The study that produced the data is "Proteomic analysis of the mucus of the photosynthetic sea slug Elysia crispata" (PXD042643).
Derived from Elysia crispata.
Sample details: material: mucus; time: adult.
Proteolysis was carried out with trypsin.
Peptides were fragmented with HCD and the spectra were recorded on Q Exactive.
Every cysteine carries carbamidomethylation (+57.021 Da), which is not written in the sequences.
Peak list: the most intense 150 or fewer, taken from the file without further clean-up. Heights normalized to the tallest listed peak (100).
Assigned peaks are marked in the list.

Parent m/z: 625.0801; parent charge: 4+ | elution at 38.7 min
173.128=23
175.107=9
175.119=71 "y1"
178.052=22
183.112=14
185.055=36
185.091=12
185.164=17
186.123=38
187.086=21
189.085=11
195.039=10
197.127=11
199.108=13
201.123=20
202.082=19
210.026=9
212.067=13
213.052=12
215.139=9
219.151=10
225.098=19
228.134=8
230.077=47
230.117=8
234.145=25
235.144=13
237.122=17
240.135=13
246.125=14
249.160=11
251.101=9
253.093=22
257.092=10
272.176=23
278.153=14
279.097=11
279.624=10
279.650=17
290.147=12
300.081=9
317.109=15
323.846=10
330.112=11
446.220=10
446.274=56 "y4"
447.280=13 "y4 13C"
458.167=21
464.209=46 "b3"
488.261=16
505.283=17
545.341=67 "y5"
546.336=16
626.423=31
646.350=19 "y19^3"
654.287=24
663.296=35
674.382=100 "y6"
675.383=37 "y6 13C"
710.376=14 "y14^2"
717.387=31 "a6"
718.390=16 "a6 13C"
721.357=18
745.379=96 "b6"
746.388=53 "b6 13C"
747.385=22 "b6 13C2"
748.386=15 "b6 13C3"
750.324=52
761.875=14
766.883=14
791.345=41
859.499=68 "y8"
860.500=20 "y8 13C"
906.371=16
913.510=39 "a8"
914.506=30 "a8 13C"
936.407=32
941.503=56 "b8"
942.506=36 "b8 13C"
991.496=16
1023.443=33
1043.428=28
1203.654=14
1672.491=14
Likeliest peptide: CRFPIAPVHSEGSTVGKEVSALR
Estimated confidence: very high, 99%
Molecular formula: C108H177N33O33S
Calculated monoisotopic mass: 2496.2907 Da
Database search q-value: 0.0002
Protein's organism: Elysia crispata